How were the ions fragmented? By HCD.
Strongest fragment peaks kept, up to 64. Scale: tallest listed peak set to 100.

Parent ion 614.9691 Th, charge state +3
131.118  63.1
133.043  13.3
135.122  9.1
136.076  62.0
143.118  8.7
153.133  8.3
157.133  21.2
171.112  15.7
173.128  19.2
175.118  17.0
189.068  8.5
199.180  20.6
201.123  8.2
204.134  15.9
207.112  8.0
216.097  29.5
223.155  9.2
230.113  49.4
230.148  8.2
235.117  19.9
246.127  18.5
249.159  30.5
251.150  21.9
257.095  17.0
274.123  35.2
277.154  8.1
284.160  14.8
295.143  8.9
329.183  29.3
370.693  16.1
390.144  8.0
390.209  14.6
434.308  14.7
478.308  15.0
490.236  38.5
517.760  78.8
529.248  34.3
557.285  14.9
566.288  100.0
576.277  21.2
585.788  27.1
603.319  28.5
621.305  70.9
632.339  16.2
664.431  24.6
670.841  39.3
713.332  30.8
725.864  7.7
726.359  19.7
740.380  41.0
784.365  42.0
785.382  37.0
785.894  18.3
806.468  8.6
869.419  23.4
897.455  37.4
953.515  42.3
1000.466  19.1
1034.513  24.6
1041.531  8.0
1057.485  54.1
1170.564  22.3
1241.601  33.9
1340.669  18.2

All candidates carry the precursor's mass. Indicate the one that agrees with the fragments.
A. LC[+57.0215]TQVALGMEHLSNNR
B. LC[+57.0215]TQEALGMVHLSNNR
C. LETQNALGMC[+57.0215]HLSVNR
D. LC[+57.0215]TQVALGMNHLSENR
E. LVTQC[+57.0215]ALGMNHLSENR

A fits best. Match counts for b and y ions: 17 for A, 9 for B, 1 for C, 13 for D and 9 for E.

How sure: near certain, 99%
Fragment annotation: 175.12 is y1 +R; 490.24 is y4 +SNN; 603.32 is y5 +L; 740.38 is y6 +H; 370.69 is y6++; 869.42 is y7 +E; 1000.47 is y8 +M; 1057.49 is y9 +G; 529.25 is y9++; 1170.56 is y10 +L; 585.79 is y10++; 1241.60 is y11 +A; 621.31 is y11++; 1340.67 is y12 +V; 670.84 is y12++; 785.38 is y14++ +TQ; 274.12 is b2 +LC[+57.0215]; 725.86 is y13-H2O++; 726.36 is y13-NH3++; 246.13 is a2; 329.18 is internal-TQV; 390.14 is internal-C[+57.0215]TQ; 133.04 is immonium C(cam)